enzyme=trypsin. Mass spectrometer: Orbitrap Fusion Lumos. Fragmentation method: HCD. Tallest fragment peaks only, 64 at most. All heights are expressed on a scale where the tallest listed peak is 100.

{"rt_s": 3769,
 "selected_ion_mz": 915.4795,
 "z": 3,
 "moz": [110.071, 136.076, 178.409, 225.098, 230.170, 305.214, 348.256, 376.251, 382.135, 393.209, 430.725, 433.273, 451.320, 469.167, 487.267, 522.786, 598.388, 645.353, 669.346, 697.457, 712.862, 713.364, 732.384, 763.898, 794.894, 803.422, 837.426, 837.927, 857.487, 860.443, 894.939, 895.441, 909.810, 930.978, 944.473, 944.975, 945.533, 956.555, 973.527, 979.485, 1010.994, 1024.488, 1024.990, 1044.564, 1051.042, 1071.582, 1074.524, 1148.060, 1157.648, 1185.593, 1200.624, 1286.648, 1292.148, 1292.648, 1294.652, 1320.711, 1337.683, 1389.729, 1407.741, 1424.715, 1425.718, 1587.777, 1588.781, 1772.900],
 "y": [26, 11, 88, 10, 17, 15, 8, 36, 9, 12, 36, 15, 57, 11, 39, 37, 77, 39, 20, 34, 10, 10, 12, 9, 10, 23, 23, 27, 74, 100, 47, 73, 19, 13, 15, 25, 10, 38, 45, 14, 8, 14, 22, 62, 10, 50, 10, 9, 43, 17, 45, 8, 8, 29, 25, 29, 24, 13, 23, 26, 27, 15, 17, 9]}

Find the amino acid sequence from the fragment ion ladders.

In neutral form, the 3+ precursor at m/z 915.4795 has a mass of 2743.417 Da.

y-ion ladder, read starting at the C-terminus, from H2O plus a proton (19.018):
y1 451.320: +432.302 = K(+304.21)
y2 598.388: +147.068 = F
y3 697.457: +99.069 = V
y4 857.487: +160.030 = C(+57.02)
y5 956.555: +99.068 = V
y6 1071.582: +115.027 = D
y7 1200.624: +129.042 = E
y8 1337.683: +137.059 = H
y9 1424.715: +87.032 = S
y10 1587.777: +163.062 = Y
How far from the last y ion to MH+? 1156.65 = a gap (residues unknown)

b series | from N-terminus | start H+ (1.007):
b1 376.251: +375.244 = A with the terminal +304.21
b2 433.273: +57.022 = G
b4 645.353: +212.080 = maybe D + P; order not shown
b5 732.384: +87.031 = S
b6 803.422: +71.038 = A
b7 860.443: +57.021 = G
b8 973.527: +113.084 = L/I
b9 1044.564: +71.037 = A
b10 1157.648: +113.084 = L/I
b11 1320.711: +163.063 = Y
b12 1407.741: +87.030 = S

The steps fix [TMTpro]-AG(212.080 Da)SAGLALYSHEDVC[Carbamidomethyl]VFK[TMTpro], where a mass stands for residues that they leave open. Mass does not tell L from I, so L stands for either.

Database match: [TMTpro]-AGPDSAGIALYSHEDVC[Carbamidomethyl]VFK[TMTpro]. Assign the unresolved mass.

- PD: calculated 212.080, observed 212.080
The whole peptide comes to 2743.414 Da, against 2743.417 measured.

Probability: 0.99
Ion assignments: b7 = 860.443, y2 = 598.388, y4 = 857.487, b15 2+ iso1 = 895.441, b9 = 1044.564, y1 = 451.320, y6 = 1071.582, b15 2+ = 894.939, y7 = 1200.624, b8 = 973.527, b10 = 1157.648, b4 = 645.353, y5 = 956.555, b1 = 376.251, y3 = 697.457, b11 = 1320.711, b14 2+ iso1 = 837.927, y9 iso1 = 1425.718, imm(H) = 110.071, y9 = 1424.715, b16 2+ iso1 = 944.975, y8 = 1337.683, b6 = 803.422, b12 = 1407.741, b14 2+ = 837.426, b17 2+ iso1 = 1024.990, y8 2+ = 669.346, parent-NH3 3+ = 909.810, y10 iso1 = 1588.781, b16 2+ = 944.473, b2 = 433.273, tag ion = 305.214, y10 = 1587.777, b17 2+ = 1024.488, b12-H2O = 1389.729, b5 = 732.384, SHED internal = 469.167, imm(Y) = 136.076, y9 2+ iso1 = 713.364, y9 2+ = 712.862, a8 = 945.533, SH internal = 225.098, HED internal = 382.135, b13-H2O 2+ = 763.898, y18-NH3 2+ = 1148.060, a1 = 348.256